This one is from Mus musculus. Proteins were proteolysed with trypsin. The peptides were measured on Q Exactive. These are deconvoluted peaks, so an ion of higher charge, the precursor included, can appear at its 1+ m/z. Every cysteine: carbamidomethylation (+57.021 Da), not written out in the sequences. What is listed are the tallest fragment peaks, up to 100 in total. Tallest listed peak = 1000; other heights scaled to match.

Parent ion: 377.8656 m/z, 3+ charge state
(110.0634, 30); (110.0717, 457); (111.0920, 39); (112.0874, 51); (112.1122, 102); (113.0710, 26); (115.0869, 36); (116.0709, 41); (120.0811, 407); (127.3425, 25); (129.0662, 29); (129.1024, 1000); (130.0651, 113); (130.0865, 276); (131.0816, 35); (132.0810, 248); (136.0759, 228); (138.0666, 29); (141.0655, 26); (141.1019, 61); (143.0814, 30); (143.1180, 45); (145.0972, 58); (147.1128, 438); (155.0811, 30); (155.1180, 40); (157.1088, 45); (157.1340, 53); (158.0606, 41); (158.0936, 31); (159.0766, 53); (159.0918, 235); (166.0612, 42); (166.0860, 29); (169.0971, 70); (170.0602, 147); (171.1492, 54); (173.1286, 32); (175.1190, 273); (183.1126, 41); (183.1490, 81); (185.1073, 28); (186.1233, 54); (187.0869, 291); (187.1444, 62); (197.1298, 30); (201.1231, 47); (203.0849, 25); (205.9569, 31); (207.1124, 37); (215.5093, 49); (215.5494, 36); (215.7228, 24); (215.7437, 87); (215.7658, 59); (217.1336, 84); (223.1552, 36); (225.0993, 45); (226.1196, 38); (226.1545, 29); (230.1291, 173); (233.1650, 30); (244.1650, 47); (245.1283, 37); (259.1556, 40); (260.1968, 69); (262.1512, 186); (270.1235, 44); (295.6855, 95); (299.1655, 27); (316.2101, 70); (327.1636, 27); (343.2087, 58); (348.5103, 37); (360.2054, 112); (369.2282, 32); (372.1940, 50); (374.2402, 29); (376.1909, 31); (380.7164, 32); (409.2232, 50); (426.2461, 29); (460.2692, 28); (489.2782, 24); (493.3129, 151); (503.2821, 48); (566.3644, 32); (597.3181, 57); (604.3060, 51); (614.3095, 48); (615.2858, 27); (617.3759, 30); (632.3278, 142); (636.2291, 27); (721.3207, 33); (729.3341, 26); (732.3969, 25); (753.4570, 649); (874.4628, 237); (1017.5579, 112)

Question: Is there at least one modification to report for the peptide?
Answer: No modifications to list.

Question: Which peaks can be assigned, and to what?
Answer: y1 = 147.11, y2 = 260.20, y3 = 374.24, y4 = 503.28, y5 = 632.33, y6^2+ = 380.72, y7^2+ = 409.22, y8 = 874.46, y1-18 = 129.10, y1-17 = 130.09, y5-18 = 614.31, a2 = 230.13, W immonium = 159.09

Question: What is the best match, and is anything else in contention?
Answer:
1. AWGGKEENLK (0.99)